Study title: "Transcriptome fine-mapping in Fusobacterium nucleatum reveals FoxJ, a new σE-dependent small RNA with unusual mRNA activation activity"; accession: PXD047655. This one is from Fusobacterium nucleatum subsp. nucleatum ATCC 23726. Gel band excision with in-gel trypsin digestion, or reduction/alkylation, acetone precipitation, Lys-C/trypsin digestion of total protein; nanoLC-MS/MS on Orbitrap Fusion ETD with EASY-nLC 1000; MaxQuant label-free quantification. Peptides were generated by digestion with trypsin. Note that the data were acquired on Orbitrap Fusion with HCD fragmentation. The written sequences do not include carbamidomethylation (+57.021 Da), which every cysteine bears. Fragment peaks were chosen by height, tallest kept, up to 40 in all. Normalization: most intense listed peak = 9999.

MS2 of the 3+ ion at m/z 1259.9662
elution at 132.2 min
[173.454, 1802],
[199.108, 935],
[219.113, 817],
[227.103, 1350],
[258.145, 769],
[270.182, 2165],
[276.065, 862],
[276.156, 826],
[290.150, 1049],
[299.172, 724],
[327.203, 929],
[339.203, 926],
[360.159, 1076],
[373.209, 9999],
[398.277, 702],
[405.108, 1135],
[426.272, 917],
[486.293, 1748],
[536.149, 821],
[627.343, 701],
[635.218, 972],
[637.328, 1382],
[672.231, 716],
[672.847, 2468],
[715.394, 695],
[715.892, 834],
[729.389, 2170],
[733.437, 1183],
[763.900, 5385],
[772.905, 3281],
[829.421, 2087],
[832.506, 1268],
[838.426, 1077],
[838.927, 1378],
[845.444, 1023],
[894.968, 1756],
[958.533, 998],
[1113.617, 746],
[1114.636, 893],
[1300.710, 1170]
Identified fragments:
276.156	y2
373.209	y3
486.293	y4
845.444	y7
958.533	y8
270.182	b3
426.272	b5
733.437	b8
832.506	b9
1113.617	b12
637.328	b13^2+
672.847	b14^2+
729.389	b15^2+
772.905	b16^2+
838.426	b17^2+
894.968	b18^2+
258.145	y2-H2O
763.900	b16-H2O^2+
829.421	b17-H2O^2+
398.277	a5
199.108	internal PE-CO
227.103	internal PE
276.065	internal CD
299.172	internal LQG
327.203	internal GIVG
360.159	internal EMV
405.108	internal CDE
536.149	internal CDEM
838.927	b17^2+ isotope
Potential peptides: {"VGIVGIGHVGSHCALSMLLQGVCDEMVLMDIIPEK": "good, 90%"}
Modifications: only the fixed ones
Molecular formula: C163H273N43O49S5
Monoisotopic mass: 3776.8796 Da
Share of listed intensity explained: 83%
Bonds covered: 16 of 34
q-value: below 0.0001
Source protein: L-lactate dehydrogenase (ldh, Q8RED8)
Measured neutral mass: 3776.877 Da